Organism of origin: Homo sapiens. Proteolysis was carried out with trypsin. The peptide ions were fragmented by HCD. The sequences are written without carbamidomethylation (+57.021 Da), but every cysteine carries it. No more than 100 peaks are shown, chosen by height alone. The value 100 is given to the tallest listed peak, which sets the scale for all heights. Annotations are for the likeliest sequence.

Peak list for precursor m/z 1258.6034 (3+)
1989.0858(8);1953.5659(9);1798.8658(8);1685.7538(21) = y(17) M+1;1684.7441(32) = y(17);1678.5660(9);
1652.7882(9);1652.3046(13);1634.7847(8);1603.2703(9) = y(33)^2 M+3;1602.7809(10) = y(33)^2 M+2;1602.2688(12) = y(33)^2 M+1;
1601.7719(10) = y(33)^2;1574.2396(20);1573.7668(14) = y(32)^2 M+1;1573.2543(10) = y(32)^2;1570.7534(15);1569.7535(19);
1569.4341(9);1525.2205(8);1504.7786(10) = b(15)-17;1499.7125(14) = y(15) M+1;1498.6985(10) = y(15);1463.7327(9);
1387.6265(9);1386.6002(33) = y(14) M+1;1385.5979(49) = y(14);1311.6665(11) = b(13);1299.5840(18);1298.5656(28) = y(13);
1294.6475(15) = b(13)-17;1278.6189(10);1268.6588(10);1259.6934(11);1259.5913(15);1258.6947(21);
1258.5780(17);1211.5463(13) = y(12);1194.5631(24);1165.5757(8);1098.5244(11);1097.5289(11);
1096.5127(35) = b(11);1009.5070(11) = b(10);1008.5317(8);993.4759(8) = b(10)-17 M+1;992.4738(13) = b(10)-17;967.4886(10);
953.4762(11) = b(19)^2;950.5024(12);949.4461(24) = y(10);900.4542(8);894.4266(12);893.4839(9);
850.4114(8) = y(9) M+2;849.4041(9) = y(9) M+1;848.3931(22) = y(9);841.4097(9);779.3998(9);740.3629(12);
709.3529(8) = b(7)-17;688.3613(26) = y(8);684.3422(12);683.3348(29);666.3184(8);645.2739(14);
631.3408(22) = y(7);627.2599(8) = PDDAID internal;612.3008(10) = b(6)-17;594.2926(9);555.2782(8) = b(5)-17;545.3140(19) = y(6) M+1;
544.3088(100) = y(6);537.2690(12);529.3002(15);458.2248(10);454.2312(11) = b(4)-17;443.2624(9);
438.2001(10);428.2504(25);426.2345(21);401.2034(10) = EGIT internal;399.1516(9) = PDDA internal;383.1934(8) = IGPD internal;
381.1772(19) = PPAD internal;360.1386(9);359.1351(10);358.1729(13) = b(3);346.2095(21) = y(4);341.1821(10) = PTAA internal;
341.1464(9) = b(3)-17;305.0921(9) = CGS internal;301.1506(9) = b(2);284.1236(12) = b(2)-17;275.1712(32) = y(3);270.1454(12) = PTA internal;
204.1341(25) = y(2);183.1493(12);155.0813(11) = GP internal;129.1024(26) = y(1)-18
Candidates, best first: {"(+43.01)-KEGITGPPADSSKPIGPDDAIDALSSDFTCGSPTAAGK": "99%"}
Modified residues: carbamylation on the N-terminus
Molecular formula: C159H253N43O61S
Calculated monoisotopic mass: 3772.7738 Da
Backbone bonds with an ion: 21 of 37
From protein: Calpastatin (CAST, P20810)
Location: 212-249
Organism: Homo sapiens
Measured neutral mass: 3772.788 Da
Residues whose order the peaks leave open: K1-E2, I4-T5, P7-D10, S12-K13, P14-D19, A20-I21, D22-A23, D27-F28, P33-T34, G37-K38